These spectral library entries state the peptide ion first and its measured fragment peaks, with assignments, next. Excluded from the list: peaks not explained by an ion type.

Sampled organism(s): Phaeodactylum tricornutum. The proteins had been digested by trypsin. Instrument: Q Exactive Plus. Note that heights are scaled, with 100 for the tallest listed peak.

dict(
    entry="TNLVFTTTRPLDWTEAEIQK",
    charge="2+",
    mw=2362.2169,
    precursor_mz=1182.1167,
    mz_array=np.array([201.087, 216.097, 242.149, 257.160, 258.144, 275.170, 329.181, 388.255, 400.254, 428.249, 499.290, 517.297, 575.317, 588.335, 759.403, 818.422, 968.492, 1004.505, 1034.560, 1173.601, 1244.697, 1329.666, 1359.726, 1545.804, 1646.860, 1687.849, 1747.895, 1748.909, 1775.892, 1788.898, 1818.939, 1846.932, 1935.991, 1947.981, 1975.979, 2061.068, 2089.070]),
    intensity_array=np.array([7, 95, 22, 39, 63, 42, 100, 39, 5, 29, 7, 17, 7, 25, 4, 7, 12, 23, 33, 27, 13, 14, 63, 11, 9, 10, 7, 9, 24, 14, 4, 13, 20, 16, 50, 11, 24]),
    label=["int(EA)", "b2", "int(IQ)", "y2-H2O", "y2-NH3", "y2", "b3", "y3", "a4", "b4", "y4-H2O", "y4", "b5", "y5", "b7-H2O", "y7", "y16++", "y8", "b9", "prec-NH3++", "b11", "y11", "b12", "b13", "b14", "y14", "a15", "a15 13C", "b15", "y15", "a16", "b16", "y16", "a17", "b17", "a18", "b18"]
)
ID confidence: 0.99